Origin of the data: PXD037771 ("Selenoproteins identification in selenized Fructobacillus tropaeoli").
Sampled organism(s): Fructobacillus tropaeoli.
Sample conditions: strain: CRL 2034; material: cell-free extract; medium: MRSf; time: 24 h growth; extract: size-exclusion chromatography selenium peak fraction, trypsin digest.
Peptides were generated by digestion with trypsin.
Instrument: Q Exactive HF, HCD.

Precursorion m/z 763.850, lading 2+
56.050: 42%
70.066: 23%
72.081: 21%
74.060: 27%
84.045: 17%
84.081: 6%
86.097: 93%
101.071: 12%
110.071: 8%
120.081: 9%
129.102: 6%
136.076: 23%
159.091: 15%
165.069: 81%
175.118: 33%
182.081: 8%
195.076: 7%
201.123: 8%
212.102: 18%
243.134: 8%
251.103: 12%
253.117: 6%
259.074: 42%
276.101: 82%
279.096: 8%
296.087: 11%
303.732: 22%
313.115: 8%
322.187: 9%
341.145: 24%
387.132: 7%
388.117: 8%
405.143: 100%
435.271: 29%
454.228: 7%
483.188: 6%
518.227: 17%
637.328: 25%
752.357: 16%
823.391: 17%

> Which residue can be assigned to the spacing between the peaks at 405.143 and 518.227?
Observed 113.084, residue mass 113.084, matched to leucine or isoleucine (L/I).

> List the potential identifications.
M[+15.9949]QELWADSDLFR
Est. probability: 0.99

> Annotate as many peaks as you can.
immonium E-H2O 84.045, immonium L/I 86.097, immonium Q 101.071, immonium F 120.081, immonium W 159.091, y1 175.118, b2-CH4SO 212.102, internal EL 243.134, b2-NH3 259.074, b2 276.101, y2 322.187, b3-CH4SO 341.145, b3-H2O 387.132, b3-NH3 388.117, b3 405.143, y3 435.271, b4-CH4SO 454.228, b4 518.227, y5 637.328, y6 752.357, y7 823.391

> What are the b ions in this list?
b2, b3 and b4.

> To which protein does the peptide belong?
Lipid II:glycine glycyltransferase (Peptidoglycan interpeptide bridge formation enzyme) (FmhB) (R53137_KAKDMLNK_00751, A0ABN9YS09), residues 225 to 236; number of other genes with the same peptide: 1.

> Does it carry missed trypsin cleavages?
No.

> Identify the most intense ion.
The peak at m/z 405.143 is the ion b3, which here means the first 3 residues (MQE), charge 1+.